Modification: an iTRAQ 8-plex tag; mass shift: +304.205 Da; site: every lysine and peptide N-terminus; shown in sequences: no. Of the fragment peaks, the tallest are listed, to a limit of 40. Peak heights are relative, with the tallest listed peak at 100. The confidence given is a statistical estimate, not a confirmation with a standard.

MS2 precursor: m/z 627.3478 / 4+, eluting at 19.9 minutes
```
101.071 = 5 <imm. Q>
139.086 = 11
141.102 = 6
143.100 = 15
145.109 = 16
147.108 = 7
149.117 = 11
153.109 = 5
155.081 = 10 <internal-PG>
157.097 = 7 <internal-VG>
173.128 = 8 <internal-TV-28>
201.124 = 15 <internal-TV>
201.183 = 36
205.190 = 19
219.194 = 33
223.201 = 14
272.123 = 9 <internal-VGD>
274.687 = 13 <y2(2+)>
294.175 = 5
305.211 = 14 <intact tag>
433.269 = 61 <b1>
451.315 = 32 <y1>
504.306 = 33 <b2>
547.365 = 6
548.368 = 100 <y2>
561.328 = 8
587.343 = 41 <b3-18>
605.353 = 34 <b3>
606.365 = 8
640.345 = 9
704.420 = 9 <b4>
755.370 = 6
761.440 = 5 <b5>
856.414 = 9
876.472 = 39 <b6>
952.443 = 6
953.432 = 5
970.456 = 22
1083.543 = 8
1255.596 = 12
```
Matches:
* QATVGDINTDRPGLTDPK (0.90)
Calculated monoisotopic mass: 2505.3648 Da
Matched intensity: 61%
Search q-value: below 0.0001
Species: Acanthochromis polyacanthus
Observed mass: 2505.362 Da
Residues whose order the peaks leave open: I7-D16

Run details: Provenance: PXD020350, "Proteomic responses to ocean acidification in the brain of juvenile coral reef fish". In terms of species, the sample is from Acanthochromis polyacanthus. Sample details: material: whole brain; time: juvenile, 5 weeks old; extract: protein, tryptic peptides, SCX fractionated; mixed channels: control and elevated CO2 (short-term, long-term, inter-generational) for sensitive and tolerant parental phenotypes. Digestion was done with trypsin. The mass spectrometer was Q Exactive HF.